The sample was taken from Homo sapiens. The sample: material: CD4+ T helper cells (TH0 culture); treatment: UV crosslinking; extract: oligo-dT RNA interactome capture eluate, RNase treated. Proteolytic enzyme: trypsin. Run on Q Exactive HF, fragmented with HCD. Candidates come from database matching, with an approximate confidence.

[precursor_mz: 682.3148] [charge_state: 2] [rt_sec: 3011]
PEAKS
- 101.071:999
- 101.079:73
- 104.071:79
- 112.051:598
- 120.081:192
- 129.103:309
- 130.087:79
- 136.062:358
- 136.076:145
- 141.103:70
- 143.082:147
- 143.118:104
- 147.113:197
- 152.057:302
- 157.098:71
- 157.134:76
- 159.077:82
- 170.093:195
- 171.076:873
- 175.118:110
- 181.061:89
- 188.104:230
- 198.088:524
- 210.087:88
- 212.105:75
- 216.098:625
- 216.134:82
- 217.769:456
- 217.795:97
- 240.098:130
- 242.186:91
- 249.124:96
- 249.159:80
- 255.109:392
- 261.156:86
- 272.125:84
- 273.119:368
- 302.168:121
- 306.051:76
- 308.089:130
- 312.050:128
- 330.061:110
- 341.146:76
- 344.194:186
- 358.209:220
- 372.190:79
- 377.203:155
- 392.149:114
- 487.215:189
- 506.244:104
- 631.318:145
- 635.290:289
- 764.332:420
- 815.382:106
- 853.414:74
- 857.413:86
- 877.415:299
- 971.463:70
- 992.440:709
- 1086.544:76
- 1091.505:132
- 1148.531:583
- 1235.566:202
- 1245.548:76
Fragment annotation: 101.071 a(1), 129.103 y(1)-H2O, 130.087 y(1)-NH3, 147.113 y(1), 157.098 GV internal, 188.104 a(2), 198.088 b(2)-H2O, 216.098 b(2), 255.109 b(3)-H2O, 272.125 GVD internal, 273.119 b(3), 344.194 a(4), 372.190 b(4), 377.203 y(3), 487.215 b(5), 506.244 y(4), 635.290 y(5), 764.332 y(6), 877.415 y(7), 992.440 y(8), 1091.505 y(9), 1148.531 y(10), 1235.566 y(11)
Best candidate: [Carbamidomethyl]-ASGVDIEEETEK (0.85); something else (0.15)
PTMs: carbamidomethylation on the N-terminus | Calculated monoisotopic mass: 1362.6151 Da | Mass error: -0.0 ppm | Intensity explained: 53% | Backbone bonds with an ion: 10 of 11 | Protein's organism: Homo sapiens | Measured neutral mass: 1362.615 Da | Order taken from the database: T10-E11